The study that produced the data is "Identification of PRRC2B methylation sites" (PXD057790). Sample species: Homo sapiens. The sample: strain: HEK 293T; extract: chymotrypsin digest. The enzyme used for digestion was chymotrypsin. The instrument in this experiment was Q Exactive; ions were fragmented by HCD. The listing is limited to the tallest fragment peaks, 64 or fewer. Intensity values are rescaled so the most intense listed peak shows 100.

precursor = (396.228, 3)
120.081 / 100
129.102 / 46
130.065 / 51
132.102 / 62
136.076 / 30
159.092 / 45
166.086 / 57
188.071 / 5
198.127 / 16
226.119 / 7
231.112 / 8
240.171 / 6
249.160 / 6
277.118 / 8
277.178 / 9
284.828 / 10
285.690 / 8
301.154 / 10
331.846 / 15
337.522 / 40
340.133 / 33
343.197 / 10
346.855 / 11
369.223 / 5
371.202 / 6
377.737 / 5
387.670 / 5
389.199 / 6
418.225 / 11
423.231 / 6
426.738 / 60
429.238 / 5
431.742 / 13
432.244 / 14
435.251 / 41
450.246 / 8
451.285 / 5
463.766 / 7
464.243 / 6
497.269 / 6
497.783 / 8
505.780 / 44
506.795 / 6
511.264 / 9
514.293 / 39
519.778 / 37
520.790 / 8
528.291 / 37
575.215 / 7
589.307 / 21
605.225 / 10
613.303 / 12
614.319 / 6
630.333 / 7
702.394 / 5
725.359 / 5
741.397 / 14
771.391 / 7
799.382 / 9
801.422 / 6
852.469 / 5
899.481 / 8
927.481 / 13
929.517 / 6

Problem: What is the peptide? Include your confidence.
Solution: KKNNLRDWL (99%)

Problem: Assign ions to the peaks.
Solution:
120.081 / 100 none
129.102 / 46 b2 2+
130.065 / 51 none
132.102 / 62 y1
136.076 / 30 none
159.092 / 45 immonium W
166.086 / 57 none
188.071 / 5 none
198.127 / 16 none
226.119 / 7 none
231.112 / 8 none
240.171 / 6 b2-NH3
249.160 / 6 none
277.118 / 8 none
277.178 / 9 none
284.828 / 10 none
285.690 / 8 none
301.154 / 10 none
331.846 / 15 none
337.522 / 40 none
340.133 / 33 none
343.197 / 10 none
346.855 / 11 none
369.223 / 5 b6-NH3 2+
371.202 / 6 none
377.737 / 5 b6 2+
387.670 / 5 none
389.199 / 6 none
418.225 / 11 none
423.231 / 6 none
426.738 / 60 b7-NH3 2+
429.238 / 5 none
431.742 / 13 none
432.244 / 14 none
435.251 / 41 b7 2+
450.246 / 8 none
451.285 / 5 none
463.766 / 7 none
464.243 / 6 none
497.269 / 6 none
497.783 / 8 none
505.780 / 44 none
506.795 / 6 none
511.264 / 9 none
514.293 / 39 none
519.778 / 37 b8-NH3 2+
520.790 / 8 y8-H2O 2+
528.291 / 37 b8 2+
575.215 / 7 none
589.307 / 21 y4
605.225 / 10 none
613.303 / 12 none
614.319 / 6 none
630.333 / 7 none
702.394 / 5 y5
725.359 / 5 none
741.397 / 14 none
771.391 / 7 none
799.382 / 9 none
801.422 / 6 none
852.469 / 5 b7-NH3
899.481 / 8 none
927.481 / 13 none
929.517 / 6 none